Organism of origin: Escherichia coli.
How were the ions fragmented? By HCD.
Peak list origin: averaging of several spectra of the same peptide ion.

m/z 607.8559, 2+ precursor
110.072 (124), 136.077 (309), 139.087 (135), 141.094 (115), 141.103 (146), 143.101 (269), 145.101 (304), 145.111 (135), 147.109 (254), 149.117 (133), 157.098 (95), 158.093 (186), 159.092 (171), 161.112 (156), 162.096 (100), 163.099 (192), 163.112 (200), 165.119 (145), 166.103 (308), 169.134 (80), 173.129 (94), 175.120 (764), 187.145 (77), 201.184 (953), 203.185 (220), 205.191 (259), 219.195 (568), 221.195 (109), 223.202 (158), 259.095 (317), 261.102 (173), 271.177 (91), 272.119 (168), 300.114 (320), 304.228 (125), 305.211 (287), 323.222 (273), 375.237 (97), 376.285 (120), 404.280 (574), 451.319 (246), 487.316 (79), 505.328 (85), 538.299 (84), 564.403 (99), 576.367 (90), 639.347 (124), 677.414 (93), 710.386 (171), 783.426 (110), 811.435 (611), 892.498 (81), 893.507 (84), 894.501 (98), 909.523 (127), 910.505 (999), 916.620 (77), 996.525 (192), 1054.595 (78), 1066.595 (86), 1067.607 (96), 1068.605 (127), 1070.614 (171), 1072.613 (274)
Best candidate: [iTRAQ8plex]-VTATYSLR
P(correct): 0.99
Other contenders: none
Modified residues: an iTRAQ 8-plex tag on the N-terminus
Calculated monoisotopic mass: 1213.6973 Da
Share of listed intensity explained: 28%
Cleavages seen: 6 of 7
Organism: Escherichia coli
Order not shown by the fragments: S6-L7
Labelled peaks: 175.120 = y_1; 811.435 = y_7; 404.280 = b_1; 136.077 = imm. Y; 305.211 = intact tag; 158.093 = y_1-NH3; 710.386 = y_6; 639.347 = y_5; 376.285 = a_1; 375.237 = y_3; 677.414 = b_4; 271.177 = y_2-NH3; 576.367 = b_3; 505.328 = b_2; 538.299 = y_4; 487.316 = b_2-H2O